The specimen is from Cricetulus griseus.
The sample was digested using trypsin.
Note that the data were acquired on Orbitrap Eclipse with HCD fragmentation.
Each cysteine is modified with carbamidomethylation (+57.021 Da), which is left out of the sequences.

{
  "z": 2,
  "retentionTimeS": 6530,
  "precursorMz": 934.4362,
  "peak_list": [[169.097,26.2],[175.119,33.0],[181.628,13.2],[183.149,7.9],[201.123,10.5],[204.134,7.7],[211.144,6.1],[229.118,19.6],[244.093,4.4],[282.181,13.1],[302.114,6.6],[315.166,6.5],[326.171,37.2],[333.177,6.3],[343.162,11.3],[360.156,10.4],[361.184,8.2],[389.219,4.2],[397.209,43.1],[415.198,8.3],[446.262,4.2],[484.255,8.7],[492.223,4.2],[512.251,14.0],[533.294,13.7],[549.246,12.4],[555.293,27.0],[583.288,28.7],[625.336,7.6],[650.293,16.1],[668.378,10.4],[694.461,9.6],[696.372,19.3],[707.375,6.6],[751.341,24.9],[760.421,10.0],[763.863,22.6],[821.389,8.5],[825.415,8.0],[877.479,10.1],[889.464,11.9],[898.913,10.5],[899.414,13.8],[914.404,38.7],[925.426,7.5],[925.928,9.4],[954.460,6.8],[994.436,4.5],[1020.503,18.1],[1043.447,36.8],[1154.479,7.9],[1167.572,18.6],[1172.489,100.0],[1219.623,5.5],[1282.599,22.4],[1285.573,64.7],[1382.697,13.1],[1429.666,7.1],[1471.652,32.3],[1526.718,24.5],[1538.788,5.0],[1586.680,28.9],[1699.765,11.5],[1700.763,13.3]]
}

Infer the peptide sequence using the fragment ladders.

The neutral mass of the precursor (m/z 934.4362, 2+) is 1866.858 Da.

y-ion ladder, read starting at the C-terminus, from H2O plus a proton (19.018):
y1 175.119: +156.101 = R
y ion 361.184: +186.065 = a gap, perhaps W, or A + D, or E + G
y ion 492.223: +131.039 = M
y ion 549.246: +57.023 = G
y ion 650.293: +101.047 = T
y ion 751.341: +101.048 = T
y ion 914.404: +163.063 = Y
y ion 1043.447: +129.043 = E
y ion 1172.489: +129.042 = E
y ion 1285.573: +113.084 = L/I
y ion 1471.652: +186.079 = W
y ion 1586.680: +115.028 = D
y ion 1699.765: +113.085 = L/I
What remains between the final y ion and the whole peptide (MH+)? 168.10 = a gap, perhaps A + P

b ions read from the N-terminal end; the starting point is a proton (1.007):
b2 169.097: +168.090 = a gap, perhaps A + P
b3 282.181: +113.084 = L/I
b4 397.209: +115.028 = D
b5 583.288: +186.079 = W
b6 696.372: +113.084 = L/I
b7 825.415: +129.043 = E
b8 954.460: +129.045 = E

From these steps alone: (168.090 Da)LDWLEEYTTGM(186.065 Da)R. Any L could be I.

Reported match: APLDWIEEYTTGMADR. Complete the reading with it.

- AP: calculated 168.090, observed 168.090
- AD: calculated 186.064, observed 186.065
The peptide's calculated mass is 1866.846 Da.

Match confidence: firm
Ion assignments:
  1172.489 y_10
  1285.573 y_11
  397.209 b_4
  914.404 y_8
  326.171 internal PLD
  1043.447 y_9
  175.119 y_1
  1471.652 y_12
  1586.680 y_13
  583.288 b_5
  555.293 a_5
  169.097 b_2
  751.341 y_7
  229.118 internal LD
  696.372 b_6
  650.293 y_6
  512.251 internal PLDW
  899.414 y_15 2+ M+1
  1700.763 y_14 M+1
  282.181 b_3
  549.246 y_5
  1699.765 y_14
  898.913 y_15 2+
  201.123 internal LD-CO
  668.378 a_6
  925.928 parent-H2O 2+ M+1
  415.198 internal LDW
  361.184 y_3
  825.415 b_7
  1154.479 y_10-H2O
  183.149 internal PL-CO
  625.336 internal PLDWI
  925.426 parent-H2O 2+
  954.460 b_8
  302.114 internal DW
  211.144 internal PL
  492.223 y_4